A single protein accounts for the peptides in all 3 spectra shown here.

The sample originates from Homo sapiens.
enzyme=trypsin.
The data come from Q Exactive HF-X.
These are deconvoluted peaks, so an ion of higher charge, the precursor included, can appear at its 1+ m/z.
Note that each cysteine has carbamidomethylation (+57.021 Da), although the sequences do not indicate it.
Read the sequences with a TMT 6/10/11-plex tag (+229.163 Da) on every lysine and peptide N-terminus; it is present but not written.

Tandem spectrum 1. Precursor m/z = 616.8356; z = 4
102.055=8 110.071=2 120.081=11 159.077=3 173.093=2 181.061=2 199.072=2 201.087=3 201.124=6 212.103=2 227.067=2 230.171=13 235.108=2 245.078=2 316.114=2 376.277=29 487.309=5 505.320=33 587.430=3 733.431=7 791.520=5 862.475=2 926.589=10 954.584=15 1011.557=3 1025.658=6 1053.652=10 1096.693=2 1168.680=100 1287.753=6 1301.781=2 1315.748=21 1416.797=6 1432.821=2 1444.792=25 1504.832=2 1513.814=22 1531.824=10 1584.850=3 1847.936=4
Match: KFGYVDFESAEDLEK [confident, 99%]
Peak annotations: y1 at 376.277 | y2 at 505.320 | y4 at 733.431 | y5 at 862.475 | b1 at 587.430 | b3 at 791.520 | b4 at 954.584 | b5 at 1053.652 | b6 at 1168.680 | b7 at 1315.748 | b8 at 1444.792 | b9 at 1531.824 | y2-H2O at 487.309 | b9-H2O at 1513.814 | b10-H2O at 1584.850 | a4 at 926.589 | a5 at 1025.658 | a7 at 1287.753 | a8 at 1416.797 | int(SA) at 159.077 | int(AE-CO) at 173.093 | int(AE) at 201.087 | int(ED-H2O) at 227.067 | int(ED) at 245.078 | int(AED) at 316.114 | imm E at 102.055 | imm F at 120.081 | tag ion at 230.171

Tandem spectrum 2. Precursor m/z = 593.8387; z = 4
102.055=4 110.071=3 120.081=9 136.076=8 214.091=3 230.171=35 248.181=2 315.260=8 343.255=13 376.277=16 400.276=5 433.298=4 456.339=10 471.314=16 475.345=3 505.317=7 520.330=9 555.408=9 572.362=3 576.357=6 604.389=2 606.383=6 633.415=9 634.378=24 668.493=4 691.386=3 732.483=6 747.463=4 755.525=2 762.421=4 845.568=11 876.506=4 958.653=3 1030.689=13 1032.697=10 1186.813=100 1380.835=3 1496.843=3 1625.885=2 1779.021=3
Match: GIAYIEFKTEADAEK [confident, 98%]
Peak annotations: y1 at 376.277 | y2 at 505.317 | y3 at 576.357 | y4 at 691.386 | y5 at 762.421 | y9 at 1496.843 | y10 at 1625.885 | b2 at 400.276 | b3 at 471.314 | b4 at 634.378 | b5 at 747.463 | b6 at 876.506 | b8 at 1380.835 | a4 at 606.383 | imm E at 102.055 | imm F at 120.081 | imm Y at 136.076 | tag ion at 230.171

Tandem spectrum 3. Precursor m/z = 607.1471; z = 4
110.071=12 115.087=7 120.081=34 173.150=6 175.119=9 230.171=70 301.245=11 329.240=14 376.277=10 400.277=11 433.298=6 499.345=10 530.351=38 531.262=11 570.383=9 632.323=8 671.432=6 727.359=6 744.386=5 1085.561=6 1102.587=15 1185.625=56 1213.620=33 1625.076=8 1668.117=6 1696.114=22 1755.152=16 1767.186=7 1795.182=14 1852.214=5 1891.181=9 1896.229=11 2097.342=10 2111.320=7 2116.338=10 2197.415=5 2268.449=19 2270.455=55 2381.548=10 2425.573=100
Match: VAVATPAKKAAVTPGK [confident, 99%]
Peak annotations: y1 at 376.277 | y2 at 433.298 | y3 at 530.351 | y11 at 1755.152 | y15 at 2097.342 | b1 at 329.240 | b2 at 400.277 | b3 at 499.345 | b4 at 570.383 | b5 at 671.432 | b10 at 1625.076 | b11 at 1696.114 | b12 at 1795.182 | b13 at 1896.229 | a1 at 301.245 | a11 at 1668.117 | a12 at 1767.186 | precursor at 2425.573 | tag ion at 230.171

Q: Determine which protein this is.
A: Nucleolin (NCL, P19338).

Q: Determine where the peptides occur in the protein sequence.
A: VAVATPAKKAAVTPGK (72-87), KFGYVDFESAEDLEK (348-362), GIAYIEFKTEADAEK (430-444).

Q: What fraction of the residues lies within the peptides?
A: A total of 46 of 710 residues (6%).